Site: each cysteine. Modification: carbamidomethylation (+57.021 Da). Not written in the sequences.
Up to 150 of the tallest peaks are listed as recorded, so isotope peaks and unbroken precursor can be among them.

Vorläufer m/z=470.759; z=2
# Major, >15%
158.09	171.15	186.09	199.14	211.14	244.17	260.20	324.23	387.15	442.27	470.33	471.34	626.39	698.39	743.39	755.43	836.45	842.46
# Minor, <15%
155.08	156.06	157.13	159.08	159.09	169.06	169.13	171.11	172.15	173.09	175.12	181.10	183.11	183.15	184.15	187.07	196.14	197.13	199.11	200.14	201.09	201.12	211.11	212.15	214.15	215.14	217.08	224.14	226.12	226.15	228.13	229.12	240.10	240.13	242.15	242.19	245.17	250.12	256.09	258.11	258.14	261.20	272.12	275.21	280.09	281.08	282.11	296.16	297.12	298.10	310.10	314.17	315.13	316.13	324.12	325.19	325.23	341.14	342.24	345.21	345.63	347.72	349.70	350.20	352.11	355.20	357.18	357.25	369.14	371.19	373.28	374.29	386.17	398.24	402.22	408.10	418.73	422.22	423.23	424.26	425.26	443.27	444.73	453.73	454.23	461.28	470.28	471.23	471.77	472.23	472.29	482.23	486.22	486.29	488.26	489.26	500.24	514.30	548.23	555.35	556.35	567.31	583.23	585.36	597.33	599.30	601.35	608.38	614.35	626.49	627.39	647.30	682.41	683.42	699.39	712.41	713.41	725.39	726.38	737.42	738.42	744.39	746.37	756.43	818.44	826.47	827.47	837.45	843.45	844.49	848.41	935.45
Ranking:
  NAEALPTPK - 0.99
Modified residues: none
Calculated monoisotopic mass: 939.5025 Da
Matched intensity: 31%
Cleavages seen: 7 of 8
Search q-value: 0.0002
Species: Aquifex aeolicus
What each peak is: a2 158.09, a2 13C 159.09, b2-NH3 169.06, b2 186.09, y2-H2O 226.15, y2 244.17, y2 13C 245.17, int. AEA 272.12, int. PTP 296.16, b3-H2O 297.12, b3-NH3 298.10, int. EAL 314.17, b3 315.13, b3 13C 316.13, y3 345.21, b4-NH3 369.14, b4 386.17, y4-H2O 424.26, y4-H2O 13C 425.26, y4 442.27, y4 13C 443.27, b5-NH3 482.23, y5 555.35, y5 13C 556.35, y6-H2O 608.38, y6 626.39, y6 13C 627.39, y7-H2O 737.42, y7-H2O 13C 738.42, y7 755.43, y7 13C 756.43, y8 826.47, y8 13C 827.47

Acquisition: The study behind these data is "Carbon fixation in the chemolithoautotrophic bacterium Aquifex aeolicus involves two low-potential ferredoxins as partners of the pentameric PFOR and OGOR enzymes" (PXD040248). Sample from Aquifex aeolicus. The sample was digested using trypsin. Instrument = Q Exactive; fragmentation = HCD.